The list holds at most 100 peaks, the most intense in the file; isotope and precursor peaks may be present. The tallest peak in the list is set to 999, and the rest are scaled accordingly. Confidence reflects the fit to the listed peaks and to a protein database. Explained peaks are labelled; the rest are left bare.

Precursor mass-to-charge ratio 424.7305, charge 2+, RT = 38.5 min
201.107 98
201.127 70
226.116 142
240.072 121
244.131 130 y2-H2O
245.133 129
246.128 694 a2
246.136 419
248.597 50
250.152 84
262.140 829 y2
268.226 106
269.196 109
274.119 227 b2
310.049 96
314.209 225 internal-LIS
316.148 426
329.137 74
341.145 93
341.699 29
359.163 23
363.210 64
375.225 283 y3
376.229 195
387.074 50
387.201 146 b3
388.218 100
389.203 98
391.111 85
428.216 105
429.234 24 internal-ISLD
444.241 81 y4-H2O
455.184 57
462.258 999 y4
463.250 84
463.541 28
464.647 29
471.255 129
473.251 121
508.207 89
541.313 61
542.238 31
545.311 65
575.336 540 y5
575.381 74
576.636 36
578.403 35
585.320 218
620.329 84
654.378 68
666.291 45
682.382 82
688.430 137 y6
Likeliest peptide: C[Carbamidomethyl]LISLDK (leaning, 75%); or C[Carbamidomethyl]LLSLDK (doubtful, 20%)
The I/L forms fit the peaks equally well.

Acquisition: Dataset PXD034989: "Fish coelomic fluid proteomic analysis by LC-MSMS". Peptides were produced with trypsin as the protease. What were the spectra measured on? timsTOF Pro.